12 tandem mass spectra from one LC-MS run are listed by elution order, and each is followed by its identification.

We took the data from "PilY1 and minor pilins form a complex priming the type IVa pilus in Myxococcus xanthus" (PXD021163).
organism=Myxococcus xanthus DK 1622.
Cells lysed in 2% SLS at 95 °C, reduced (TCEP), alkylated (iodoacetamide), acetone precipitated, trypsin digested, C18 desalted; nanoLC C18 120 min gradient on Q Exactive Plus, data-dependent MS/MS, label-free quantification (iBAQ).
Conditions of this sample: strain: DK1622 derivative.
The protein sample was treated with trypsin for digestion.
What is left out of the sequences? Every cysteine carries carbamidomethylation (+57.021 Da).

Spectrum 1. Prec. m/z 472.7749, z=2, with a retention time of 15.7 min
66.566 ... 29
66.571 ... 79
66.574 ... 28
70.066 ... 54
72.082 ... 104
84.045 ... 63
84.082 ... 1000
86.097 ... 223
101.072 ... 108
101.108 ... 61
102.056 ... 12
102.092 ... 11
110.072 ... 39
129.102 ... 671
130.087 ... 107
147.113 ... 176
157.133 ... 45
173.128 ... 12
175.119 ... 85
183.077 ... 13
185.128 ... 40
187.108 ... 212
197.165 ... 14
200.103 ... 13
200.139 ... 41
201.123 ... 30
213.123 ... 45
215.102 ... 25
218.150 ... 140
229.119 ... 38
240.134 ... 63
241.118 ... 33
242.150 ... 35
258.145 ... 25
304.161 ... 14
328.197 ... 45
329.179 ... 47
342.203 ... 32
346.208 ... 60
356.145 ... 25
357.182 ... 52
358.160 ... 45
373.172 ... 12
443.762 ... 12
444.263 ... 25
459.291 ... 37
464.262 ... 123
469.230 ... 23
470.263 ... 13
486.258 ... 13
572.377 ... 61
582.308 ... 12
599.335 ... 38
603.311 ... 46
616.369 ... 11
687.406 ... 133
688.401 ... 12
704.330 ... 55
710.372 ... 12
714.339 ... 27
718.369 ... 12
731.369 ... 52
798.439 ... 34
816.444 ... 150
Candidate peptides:
* KEDLLQAK	0.99
Ion assignments: 84.045 = imm(E-H2O); 84.082 = imm(K-NH3); 86.097 = imm(L/I); 101.072 = imm(Q); 101.108 = a_1; 102.056 = imm(E); 129.102 = y_1-H2O; 130.087 = y_1-NH3; 147.113 = y_1; 200.139 = y_2-H2O; 201.123 = y_2-NH3; 218.150 = y_2; 240.134 = b_2-H2O; 241.118 = b_2-NH3; 258.145 = b_2; 328.197 = y_3-H2O; 329.179 = y_3-NH3; 342.203 = internal DLL; 346.208 = y_3; 356.145 = b_3-NH3; 358.160 = internal EDL; 373.172 = b_3; 459.291 = y_4; 464.262 = precursor-NH3 2+; 469.230 = b_4-NH3; 470.263 = internal DLLQ; 486.258 = b_4; 572.377 = y_5; 582.308 = b_5-NH3; 599.335 = b_5; 687.406 = y_6; 710.372 = b_6-NH3; 798.439 = b_7; 816.444 = y_7

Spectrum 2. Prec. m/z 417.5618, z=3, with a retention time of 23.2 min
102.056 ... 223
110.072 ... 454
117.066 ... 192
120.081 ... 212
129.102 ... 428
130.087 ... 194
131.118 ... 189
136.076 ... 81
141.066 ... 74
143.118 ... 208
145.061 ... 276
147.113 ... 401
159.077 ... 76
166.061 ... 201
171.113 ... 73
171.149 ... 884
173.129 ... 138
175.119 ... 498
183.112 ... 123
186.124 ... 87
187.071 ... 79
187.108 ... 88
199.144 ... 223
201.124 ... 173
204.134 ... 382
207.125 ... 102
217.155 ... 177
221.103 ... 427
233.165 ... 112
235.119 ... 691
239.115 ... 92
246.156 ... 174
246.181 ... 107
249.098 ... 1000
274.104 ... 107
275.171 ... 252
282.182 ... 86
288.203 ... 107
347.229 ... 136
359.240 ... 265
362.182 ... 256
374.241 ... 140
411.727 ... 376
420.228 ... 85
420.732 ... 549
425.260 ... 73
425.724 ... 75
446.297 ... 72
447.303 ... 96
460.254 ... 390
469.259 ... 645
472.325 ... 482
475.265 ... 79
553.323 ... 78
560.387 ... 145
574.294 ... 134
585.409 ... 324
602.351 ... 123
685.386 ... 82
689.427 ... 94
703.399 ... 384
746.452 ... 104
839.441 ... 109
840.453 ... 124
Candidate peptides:
* VVDPHTVEVAGK	0.99
Ion assignments: 102.056 = imm(E); 110.072 = imm(H); 129.102 = y_1-H2O; 130.087 = y_1-NH3; 147.113 = y_1; 171.149 = a_2; 186.124 = y_2-H2O; 187.108 = y_2-NH3; 199.144 = b_2; 204.134 = y_2; 275.171 = y_3; 374.241 = y_4; 411.727 = y_8-H2O 2+; 420.732 = y_8 2+; 460.254 = y_9-H2O 2+; 469.259 = y_9 2+; 602.351 = y_6; 685.386 = y_7-H2O; 703.399 = y_7; 840.453 = y_8

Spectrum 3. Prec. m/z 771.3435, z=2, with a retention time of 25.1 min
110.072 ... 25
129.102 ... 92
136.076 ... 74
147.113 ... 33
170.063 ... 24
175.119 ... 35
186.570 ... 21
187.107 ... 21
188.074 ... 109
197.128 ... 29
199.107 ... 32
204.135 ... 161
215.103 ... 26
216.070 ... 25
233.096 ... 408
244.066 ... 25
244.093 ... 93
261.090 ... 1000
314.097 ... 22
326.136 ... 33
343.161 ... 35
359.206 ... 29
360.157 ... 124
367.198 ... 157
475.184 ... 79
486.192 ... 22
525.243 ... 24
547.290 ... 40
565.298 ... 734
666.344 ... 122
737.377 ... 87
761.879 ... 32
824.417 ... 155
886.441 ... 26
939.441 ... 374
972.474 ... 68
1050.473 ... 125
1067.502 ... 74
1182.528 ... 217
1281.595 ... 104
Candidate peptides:
* MEVDQDSATPTYGK	0.99
Ion assignments: 129.102 = y_1-H2O; 136.076 = imm(Y); 147.113 = y_1; 187.107 = y_2-NH3; 199.107 = internal TP; 204.135 = y_2; 215.103 = internal VD; 233.096 = a_2; 244.093 = internal DQ; 261.090 = b_2; 343.161 = internal VDQ; 360.157 = b_3; 367.198 = y_3; 475.184 = b_4; 525.243 = y_10-H2O 2+; 547.290 = y_5-H2O; 565.298 = y_5; 666.344 = y_6; 737.377 = y_7; 824.417 = y_8; 939.441 = y_9; 1050.473 = y_10-NH3; 1067.502 = y_10; 1182.528 = y_11; 1281.595 = y_12

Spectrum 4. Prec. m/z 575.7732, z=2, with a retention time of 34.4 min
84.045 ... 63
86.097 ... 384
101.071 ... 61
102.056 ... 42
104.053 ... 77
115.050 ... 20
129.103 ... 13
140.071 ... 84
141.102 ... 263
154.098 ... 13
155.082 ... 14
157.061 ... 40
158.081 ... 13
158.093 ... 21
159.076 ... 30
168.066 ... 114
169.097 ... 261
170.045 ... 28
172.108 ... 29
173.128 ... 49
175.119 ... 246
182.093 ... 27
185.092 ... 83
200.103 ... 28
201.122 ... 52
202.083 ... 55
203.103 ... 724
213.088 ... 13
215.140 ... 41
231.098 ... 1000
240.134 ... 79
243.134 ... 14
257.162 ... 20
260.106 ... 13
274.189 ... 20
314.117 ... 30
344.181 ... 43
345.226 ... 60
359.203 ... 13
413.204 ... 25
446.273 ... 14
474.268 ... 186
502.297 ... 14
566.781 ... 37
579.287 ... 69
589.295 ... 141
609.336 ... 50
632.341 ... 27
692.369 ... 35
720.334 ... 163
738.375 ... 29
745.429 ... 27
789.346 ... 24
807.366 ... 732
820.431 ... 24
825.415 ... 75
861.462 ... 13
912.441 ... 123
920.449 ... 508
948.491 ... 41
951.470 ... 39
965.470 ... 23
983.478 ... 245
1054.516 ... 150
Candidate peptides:
* TEISMDEAVR	0.99
Ion assignments: 84.045 = imm(E-H2O); 86.097 = imm(L/I); 102.056 = imm(E); 104.053 = imm(M); 158.093 = y_1-NH3; 173.128 = internal IS-CO; 175.119 = y_1; 201.122 = internal IS; 203.103 = a_2; 213.088 = b_2-H2O; 215.140 = internal EI-CO; 231.098 = b_2; 243.134 = internal EI; 257.162 = y_2-NH3; 274.189 = y_2; 344.181 = b_3; 345.226 = y_3; 413.204 = b_4-H2O; 474.268 = y_4; 589.295 = y_5; 720.334 = y_6; 807.366 = y_7; 920.449 = y_8
Likely interfering peptide: QAMQLGYSPR [z=2] - 200.103 = b_2; 359.203 = y_3; 579.287 = y_5; 692.369 = y_6; 820.431 = y_7; 951.470 = y_8

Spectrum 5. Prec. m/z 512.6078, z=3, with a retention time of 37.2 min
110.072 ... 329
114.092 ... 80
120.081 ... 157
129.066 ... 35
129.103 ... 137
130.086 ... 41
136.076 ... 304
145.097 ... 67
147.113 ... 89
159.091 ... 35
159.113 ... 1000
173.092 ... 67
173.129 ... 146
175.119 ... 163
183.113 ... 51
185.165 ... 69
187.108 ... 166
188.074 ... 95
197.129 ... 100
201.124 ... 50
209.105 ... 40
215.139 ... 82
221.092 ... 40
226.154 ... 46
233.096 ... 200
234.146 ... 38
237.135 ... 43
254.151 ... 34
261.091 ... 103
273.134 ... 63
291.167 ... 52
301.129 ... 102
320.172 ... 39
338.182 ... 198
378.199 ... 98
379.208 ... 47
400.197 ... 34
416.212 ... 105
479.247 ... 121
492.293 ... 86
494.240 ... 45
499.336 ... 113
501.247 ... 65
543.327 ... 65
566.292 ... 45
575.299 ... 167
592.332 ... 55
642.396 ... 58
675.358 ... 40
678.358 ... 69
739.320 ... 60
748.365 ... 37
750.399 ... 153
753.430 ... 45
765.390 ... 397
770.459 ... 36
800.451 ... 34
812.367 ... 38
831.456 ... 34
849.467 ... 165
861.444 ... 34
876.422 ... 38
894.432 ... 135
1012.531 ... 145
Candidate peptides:
* SVTVHYVGTLTSGSK	0.99
Ion assignments: 110.072 = imm(H); 129.103 = y_1-H2O; 130.086 = y_1-NH3; 136.076 = imm(Y); 147.113 = y_1; 159.113 = a_2; 173.129 = internal VT-CO; 183.113 = internal VT-H2O; 187.108 = b_2; 197.129 = internal TL-H2O; 201.124 = internal VT; 215.139 = internal TL; 234.146 = y_2; 237.135 = internal VH; 273.134 = internal HY-CO; 291.167 = y_3; 301.129 = internal HY; 320.172 = internal TVH-H2O; 338.182 = internal TVH; 378.199 = y_4; 400.197 = internal VHY; 479.247 = y_5; 501.247 = internal TVHY; 566.292 = y_11-H2O 2+; 575.299 = y_11 2+; 592.332 = y_6; 675.358 = y_13 2+; 750.399 = y_8; 831.456 = y_9-H2O; 849.467 = y_9; 1012.531 = y_10

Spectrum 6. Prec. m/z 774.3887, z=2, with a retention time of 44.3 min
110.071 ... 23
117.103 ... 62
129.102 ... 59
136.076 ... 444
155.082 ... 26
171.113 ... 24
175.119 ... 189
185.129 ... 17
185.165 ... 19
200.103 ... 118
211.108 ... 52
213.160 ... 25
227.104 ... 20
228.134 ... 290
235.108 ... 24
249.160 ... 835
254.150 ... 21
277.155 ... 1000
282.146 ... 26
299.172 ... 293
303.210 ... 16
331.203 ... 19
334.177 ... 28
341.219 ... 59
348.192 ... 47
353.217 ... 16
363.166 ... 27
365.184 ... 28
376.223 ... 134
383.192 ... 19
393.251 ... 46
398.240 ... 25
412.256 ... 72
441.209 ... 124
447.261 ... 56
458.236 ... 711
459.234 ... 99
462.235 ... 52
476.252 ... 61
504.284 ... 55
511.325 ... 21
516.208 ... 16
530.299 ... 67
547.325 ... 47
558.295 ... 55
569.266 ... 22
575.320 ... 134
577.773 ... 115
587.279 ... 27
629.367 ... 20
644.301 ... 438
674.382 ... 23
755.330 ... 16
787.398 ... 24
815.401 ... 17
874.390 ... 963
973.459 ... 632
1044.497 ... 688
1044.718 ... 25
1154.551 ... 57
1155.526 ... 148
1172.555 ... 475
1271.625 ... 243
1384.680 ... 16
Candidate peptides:
* YLVQAVTEGEPGER	0.99
Ion assignments: 136.076 = imm(Y); 155.082 = internal PG; 171.113 = internal AV; 175.119 = y_1; 185.165 = internal LV-CO; 200.103 = internal QA; 213.160 = internal LV; 227.104 = internal EP; 228.134 = internal VQ; 249.160 = a_2; 277.155 = b_2; 299.172 = internal VQA; 341.219 = internal LVQ; 376.223 = b_3; 398.240 = internal VQAV; 412.256 = internal LVQA; 441.209 = y_4-NH3; 458.236 = y_4; 504.284 = b_4; 547.325 = a_5; 558.295 = b_5-NH3; 569.266 = y_5-H2O; 575.320 = b_5; 577.773 = y_11-H2O 2+; 587.279 = y_5; 644.301 = y_6; 674.382 = b_6; 755.330 = y_7-H2O; 874.390 = y_8; 973.459 = y_9; 1044.497 = y_10; 1154.551 = y_11-H2O; 1155.526 = y_11-NH3; 1172.555 = y_11; 1271.625 = y_12

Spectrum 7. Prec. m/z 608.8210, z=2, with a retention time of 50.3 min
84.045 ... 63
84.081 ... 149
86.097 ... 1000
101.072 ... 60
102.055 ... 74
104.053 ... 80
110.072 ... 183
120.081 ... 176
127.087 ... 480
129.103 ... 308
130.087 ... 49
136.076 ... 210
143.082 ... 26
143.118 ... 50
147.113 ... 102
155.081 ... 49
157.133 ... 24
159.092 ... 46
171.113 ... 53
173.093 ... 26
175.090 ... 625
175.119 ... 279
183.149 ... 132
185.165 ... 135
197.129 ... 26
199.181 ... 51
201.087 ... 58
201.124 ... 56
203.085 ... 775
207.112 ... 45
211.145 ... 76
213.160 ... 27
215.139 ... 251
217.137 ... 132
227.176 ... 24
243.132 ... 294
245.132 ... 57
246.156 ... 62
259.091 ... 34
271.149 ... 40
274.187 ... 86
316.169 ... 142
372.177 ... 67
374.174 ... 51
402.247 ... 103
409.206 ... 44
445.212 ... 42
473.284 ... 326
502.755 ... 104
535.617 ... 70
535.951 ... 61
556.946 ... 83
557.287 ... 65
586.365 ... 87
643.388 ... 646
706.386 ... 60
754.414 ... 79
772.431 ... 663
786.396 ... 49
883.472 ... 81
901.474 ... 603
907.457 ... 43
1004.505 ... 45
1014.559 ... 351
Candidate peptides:
* AMLEEGLAQVR	0.99
Ion assignments: 84.045 = imm(E-H2O); 86.097 = imm(L/I); 101.072 = imm(Q); 102.055 = imm(E); 104.053 = imm(M); 143.118 = internal GL-CO; 171.113 = internal GL; 175.090 = a_2; 175.119 = y_1; 203.085 = b_2; 215.139 = internal LE-CO; 217.137 = internal ML-CO; 243.132 = internal LE; 245.132 = internal ML; 259.091 = internal EE; 274.187 = y_2; 316.169 = b_3; 372.177 = internal LEE; 374.174 = internal MLE; 402.247 = y_3; 445.212 = b_4; 473.284 = y_4; 586.365 = y_5; 643.388 = y_6; 754.414 = y_7-H2O; 772.431 = y_7; 883.472 = y_8-H2O; 901.474 = y_8; 1014.559 = y_9

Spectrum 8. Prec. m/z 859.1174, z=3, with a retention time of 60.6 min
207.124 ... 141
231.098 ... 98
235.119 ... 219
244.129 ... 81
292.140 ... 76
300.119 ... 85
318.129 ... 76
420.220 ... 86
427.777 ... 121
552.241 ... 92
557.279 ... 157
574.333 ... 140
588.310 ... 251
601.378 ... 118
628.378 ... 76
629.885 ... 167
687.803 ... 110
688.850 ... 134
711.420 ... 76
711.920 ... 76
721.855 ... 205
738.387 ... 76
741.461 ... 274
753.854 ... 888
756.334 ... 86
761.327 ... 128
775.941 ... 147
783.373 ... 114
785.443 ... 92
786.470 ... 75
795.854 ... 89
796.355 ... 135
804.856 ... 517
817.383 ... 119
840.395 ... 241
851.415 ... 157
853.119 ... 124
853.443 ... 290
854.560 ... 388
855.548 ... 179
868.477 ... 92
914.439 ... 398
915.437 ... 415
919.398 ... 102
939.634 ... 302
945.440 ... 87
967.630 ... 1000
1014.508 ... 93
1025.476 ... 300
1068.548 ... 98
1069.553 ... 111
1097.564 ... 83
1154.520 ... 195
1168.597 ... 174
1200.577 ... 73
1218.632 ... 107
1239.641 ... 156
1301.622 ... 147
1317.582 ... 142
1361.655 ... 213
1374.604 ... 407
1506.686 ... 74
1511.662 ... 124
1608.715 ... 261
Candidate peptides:
* RLSGLTLLLPHGYEGQGPEHSSAR	0.99
Ion assignments: 207.124 = internal PH-CO; 235.119 = internal PH; 292.140 = internal PHG; 420.220 = y_4; 427.777 = b_8 2+; 557.279 = y_5; 601.378 = b_11 2+; 628.378 = b_6; 629.885 = b_12 2+; 687.803 = y_13 2+; 711.420 = b_13 2+; 711.920 = b_13 2+ iso1; 741.461 = b_7; 756.334 = y_14 2+; 775.941 = b_14 2+; 783.373 = y_7; 795.854 = y_15-H2O 2+; 796.355 = y_15-NH3 2+; 804.856 = y_15 2+; 840.395 = y_8; 853.119 = precursor-H2O 3+; 853.443 = precursor-NH3 3+; 868.477 = b_16 2+; 939.634 = a_9; 967.630 = b_9; 1025.476 = y_10; 1069.553 = b_20-H2O 2+; 1154.520 = y_11; 1317.582 = y_12; 1374.604 = y_13; 1511.662 = y_14; 1608.715 = y_15

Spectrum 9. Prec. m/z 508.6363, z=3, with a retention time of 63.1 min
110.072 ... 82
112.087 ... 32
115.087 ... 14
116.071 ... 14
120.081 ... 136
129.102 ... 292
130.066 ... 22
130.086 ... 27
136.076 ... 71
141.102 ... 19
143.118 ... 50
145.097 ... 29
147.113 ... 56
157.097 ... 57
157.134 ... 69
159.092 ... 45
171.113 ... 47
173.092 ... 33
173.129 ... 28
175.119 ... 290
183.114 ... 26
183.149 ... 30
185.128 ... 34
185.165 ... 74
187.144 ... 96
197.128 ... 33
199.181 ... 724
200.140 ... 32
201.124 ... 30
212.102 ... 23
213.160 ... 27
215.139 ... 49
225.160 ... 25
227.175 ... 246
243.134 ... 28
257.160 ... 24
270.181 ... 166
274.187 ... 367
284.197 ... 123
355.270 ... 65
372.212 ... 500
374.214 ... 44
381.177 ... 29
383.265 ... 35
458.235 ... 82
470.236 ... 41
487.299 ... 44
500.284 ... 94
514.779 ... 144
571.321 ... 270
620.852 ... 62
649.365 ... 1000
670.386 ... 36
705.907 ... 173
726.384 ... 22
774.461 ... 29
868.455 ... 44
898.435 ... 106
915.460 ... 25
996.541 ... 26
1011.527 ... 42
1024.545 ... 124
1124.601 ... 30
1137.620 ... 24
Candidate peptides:
* LLGVLLGDSRPEVR	0.99
Ion assignments: 112.087 = imm(R-NH3); 129.102 = internal GV-CO; 143.118 = internal LG-CO; 157.097 = internal GV; 171.113 = internal LG; 175.119 = y_1; 185.165 = internal VL-CO; 199.181 = a_2; 213.160 = internal VL; 227.175 = b_2; 257.160 = y_2-NH3; 270.181 = internal LGV; 274.187 = y_2; 284.197 = b_3; 355.270 = a_4; 372.212 = y_6 2+; 383.265 = b_4; 458.235 = y_8 2+; 470.236 = internal SRPE; 500.284 = y_4; 514.779 = y_9 2+; 571.321 = y_10 2+; 620.852 = y_11 2+; 649.365 = y_12 2+; 705.907 = y_13 2+; 726.384 = y_6-NH3; 898.435 = y_8-NH3; 915.460 = y_8; 1011.527 = y_9-NH3; 1124.601 = y_10-NH3

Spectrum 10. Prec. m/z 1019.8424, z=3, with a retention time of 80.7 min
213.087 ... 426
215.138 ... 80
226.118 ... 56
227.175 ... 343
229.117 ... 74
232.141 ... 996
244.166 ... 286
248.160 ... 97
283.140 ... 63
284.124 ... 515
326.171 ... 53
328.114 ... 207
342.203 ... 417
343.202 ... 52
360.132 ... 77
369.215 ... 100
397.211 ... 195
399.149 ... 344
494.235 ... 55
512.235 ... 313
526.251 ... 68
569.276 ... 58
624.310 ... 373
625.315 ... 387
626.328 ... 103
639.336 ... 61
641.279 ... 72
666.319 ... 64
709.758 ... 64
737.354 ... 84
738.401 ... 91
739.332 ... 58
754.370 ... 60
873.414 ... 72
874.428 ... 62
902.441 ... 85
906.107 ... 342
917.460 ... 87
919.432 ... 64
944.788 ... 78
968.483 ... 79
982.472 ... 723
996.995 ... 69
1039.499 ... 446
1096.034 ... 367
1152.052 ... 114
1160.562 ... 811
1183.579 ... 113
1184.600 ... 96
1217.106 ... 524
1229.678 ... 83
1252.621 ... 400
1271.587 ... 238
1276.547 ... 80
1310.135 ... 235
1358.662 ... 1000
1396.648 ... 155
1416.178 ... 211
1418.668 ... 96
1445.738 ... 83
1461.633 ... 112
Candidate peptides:
* LLDPDAIELNPNLRPDAYYHATAFDGR	0.99
Ion assignments: 213.087 = internal DP; 227.175 = b_2; 229.117 = internal LD; 232.141 = y_2; 283.140 = y_5 2+; 284.124 = internal PDA; 326.171 = internal LDP; 328.114 = internal DPD; 342.203 = b_3; 397.211 = internal PDAI; 399.149 = internal DPDA; 494.235 = y_4; 526.251 = internal PDAIE; 625.315 = b_6; 639.336 = internal PDAIEL; 666.319 = y_6; 737.354 = y_7; 738.401 = b_7; 874.428 = y_8; 906.107 = y_24 3+; 982.472 = y_17 2+; 1039.499 = y_18 2+; 1096.034 = y_19 2+; 1152.052 = y_20-NH3 2+; 1160.562 = y_20 2+; 1217.106 = y_21 2+; 1252.621 = y_22 2+; 1271.587 = y_11; 1310.135 = y_23 2+; 1358.662 = y_24 2+; 1416.178 = y_25 2+

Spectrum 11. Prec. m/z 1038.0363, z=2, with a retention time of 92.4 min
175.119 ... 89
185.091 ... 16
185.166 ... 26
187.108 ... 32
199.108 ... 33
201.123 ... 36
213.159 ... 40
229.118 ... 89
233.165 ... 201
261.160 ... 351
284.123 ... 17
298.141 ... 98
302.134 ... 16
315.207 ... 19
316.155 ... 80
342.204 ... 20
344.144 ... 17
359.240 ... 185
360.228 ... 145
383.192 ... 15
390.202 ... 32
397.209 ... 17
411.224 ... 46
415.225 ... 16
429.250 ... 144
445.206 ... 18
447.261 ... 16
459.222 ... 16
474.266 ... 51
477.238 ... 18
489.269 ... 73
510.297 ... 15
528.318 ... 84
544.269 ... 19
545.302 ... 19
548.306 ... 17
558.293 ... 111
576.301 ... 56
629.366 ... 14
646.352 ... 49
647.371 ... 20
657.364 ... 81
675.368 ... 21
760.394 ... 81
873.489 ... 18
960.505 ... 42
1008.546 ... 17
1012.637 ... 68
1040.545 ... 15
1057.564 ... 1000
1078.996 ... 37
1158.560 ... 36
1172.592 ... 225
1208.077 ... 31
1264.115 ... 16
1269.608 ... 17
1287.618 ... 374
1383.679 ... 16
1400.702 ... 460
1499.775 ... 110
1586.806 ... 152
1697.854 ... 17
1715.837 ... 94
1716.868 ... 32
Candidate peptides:
* FLVESVLDDPSLNTADALR	0.99
Ion assignments: 175.119 = y_1; 185.091 = internal PS; 185.166 = internal LV-CO; 187.108 = internal SV; 201.123 = internal SL; 213.159 = internal LV; 229.118 = internal VE; 233.165 = a_2; 261.160 = b_2; 342.204 = internal LVE; 344.144 = internal LDD; 359.240 = y_3; 360.228 = b_3; 474.266 = y_4; 489.269 = b_4; 545.302 = y_5; 548.306 = a_5; 558.293 = b_5-H2O; 576.301 = b_5; 646.352 = y_6; 657.364 = b_6-H2O; 675.368 = b_6; 760.394 = y_7; 960.505 = y_9; 1040.545 = y_10-NH3; 1057.564 = y_10; 1172.592 = y_11; 1269.608 = y_12-H2O; 1287.618 = y_12; 1383.679 = y_13-NH3; 1400.702 = y_13; 1499.775 = y_14; 1586.806 = y_15; 1715.837 = y_16

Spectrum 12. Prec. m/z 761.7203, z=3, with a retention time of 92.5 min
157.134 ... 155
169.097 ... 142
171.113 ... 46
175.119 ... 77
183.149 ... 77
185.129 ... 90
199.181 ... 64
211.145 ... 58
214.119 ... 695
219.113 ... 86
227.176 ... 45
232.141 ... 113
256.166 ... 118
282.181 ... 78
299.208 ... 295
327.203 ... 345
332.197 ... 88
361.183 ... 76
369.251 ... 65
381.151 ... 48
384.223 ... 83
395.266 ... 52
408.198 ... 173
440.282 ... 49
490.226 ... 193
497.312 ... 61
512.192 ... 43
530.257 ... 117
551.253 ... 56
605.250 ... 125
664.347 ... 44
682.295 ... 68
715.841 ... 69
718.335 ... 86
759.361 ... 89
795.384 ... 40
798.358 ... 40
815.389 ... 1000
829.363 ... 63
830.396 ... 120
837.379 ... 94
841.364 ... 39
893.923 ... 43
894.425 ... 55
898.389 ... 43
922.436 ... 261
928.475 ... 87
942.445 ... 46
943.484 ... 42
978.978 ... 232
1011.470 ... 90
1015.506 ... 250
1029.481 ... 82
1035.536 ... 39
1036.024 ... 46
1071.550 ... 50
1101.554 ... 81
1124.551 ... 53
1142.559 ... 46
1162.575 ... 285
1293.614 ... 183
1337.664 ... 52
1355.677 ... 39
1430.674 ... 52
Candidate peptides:
* AAAILGIGADHMFSIPLDEEGR	0.99
Ion assignments: 157.134 = internal AI-CO; 171.113 = internal LG; 175.119 = y_1; 183.149 = internal IP-CO; 185.129 = internal AI; 199.181 = internal IL-CO; 211.145 = internal IP; 214.119 = b_3; 227.176 = internal IL; 232.141 = y_2; 256.166 = internal AAI; 299.208 = a_4; 327.203 = b_4; 361.183 = y_3; 369.251 = internal AAIL; 381.151 = internal GADH; 408.198 = y_7 2+; 440.282 = b_5; 490.226 = y_4; 497.312 = b_6; 605.250 = y_5; 715.841 = y_12 2+; 718.335 = y_6; 798.358 = y_7-NH3; 815.389 = y_7; 837.379 = y_15 2+; 893.923 = y_16 2+; 894.425 = y_16 2+ iso1; 922.436 = y_17 2+; 928.475 = y_8; 978.978 = y_18 2+; 1015.506 = y_9; 1162.575 = y_10; 1293.614 = y_11; 1337.664 = b_14-H2O; 1355.677 = b_14; 1430.674 = y_12